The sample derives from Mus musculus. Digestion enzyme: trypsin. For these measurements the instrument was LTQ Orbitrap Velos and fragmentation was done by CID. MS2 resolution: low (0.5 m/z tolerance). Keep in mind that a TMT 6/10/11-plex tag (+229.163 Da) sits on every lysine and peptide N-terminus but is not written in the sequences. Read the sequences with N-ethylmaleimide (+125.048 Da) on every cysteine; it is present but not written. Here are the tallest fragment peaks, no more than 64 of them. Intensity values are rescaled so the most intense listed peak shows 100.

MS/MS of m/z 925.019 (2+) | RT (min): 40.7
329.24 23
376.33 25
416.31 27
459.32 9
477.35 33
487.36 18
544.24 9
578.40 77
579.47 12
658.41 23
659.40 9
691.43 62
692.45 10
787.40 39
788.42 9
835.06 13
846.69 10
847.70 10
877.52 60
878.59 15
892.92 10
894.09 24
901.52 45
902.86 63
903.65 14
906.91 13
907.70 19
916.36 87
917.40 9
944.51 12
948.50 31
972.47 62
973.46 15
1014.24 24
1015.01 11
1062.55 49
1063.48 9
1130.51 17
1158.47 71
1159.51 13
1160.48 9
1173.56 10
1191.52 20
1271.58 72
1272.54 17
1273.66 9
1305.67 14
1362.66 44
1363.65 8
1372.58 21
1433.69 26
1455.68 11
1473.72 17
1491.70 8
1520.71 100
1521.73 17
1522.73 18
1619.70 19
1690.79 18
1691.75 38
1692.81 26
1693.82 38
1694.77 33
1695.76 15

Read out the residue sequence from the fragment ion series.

A neutral mass of 1848.023 Da follows from the precursor at m/z 925.019 with charge 2+.

y ladder (C-terminus first), start = water + proton (19.018):
y1 376.33: +357.31 = K(+229.16)
y2 477.35: +101.02 = T
y3 578.40: +101.05 = T
y4 691.43: +113.03 = L/I
y5 877.52: +186.09 = W
y6 948.50: +70.98 = A
y7 1062.55: +114.05 = N
y8 1191.52: +128.97 = E
y9 1305.67: +114.15 = N
y10 1362.66: +56.99 = G
y11 1433.69: +71.03 = A
y12 1520.71: +87.02 = S
From the final y ion to the whole peptide (MH+): 328.32 = V with the terminal +229.16

b ions read from the N-terminal end; the starting point is a proton (1.007):
b1 329.24: +328.23 = V with the terminal +229.16
b2 416.31: +87.07 = S
b3 487.36: +71.05 = A
b4 544.24: +56.88 = G
b5 658.41: +114.17 = N
b6 787.40: +128.99 = E
b7 901.52: +114.12 = N
b8 972.47: +70.95 = A
b9 1158.47: +186.00 = W
b10 1271.58: +113.11 = L/I
b11 1372.58: +101.00 = T
b12 1473.72: +101.14 = T
Gap between the last b ion and the whole peptide (MH+, less water): 357.30 = K(+229.16)

The peptide in the match is VSAGNENAWLTTK, at 1848.015 Da by calculation. The masses do not tell L from I, so that choice is not read from the ladders.

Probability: 0.99
Ion assignments: 329.24 [b1+]; 376.33 [y1+]; 416.31 [b2+]; 459.32 [a3+ or y2-H2O+]; 477.35 [y2+]; 487.36 [b3+]; 544.24 [b4+]; 578.40 [y3+]; 579.47 [y3+ 13C]; 658.41 [b5+]; 659.40 [b5+ 13C]; 691.43 [y4+]; 692.45 [y4+ 13C]; 787.40 [b6+]; 788.42 [b6+ 13C]; 877.52 [y5+]; 878.59 [y5+ 13C]; 901.52 [b7+]; 916.36 [precursor-H2O++]; 944.51 [a8+]; 948.50 [y6+]; 972.47 [b8+]; 973.46 [b8+ 13C]; 1062.55 [y7+]; 1063.48 [y7+ 13C]; 1130.51 [a9+]; 1158.47 [b9+]; 1159.51 [b9+ 13C]; 1173.56 [y8-H2O+]; 1191.52 [y8+]; 1271.58 [b10+]; 1272.54 [b10+ 13C]; 1305.67 [y9+]; 1362.66 [y10+]; 1363.65 [y10+ 13C]; 1372.58 [b11+]; 1433.69 [y11+]; 1455.68 [b12-H2O+]; 1473.72 [b12+]; 1520.71 [y12+]; 1521.73 [y12+ 13C]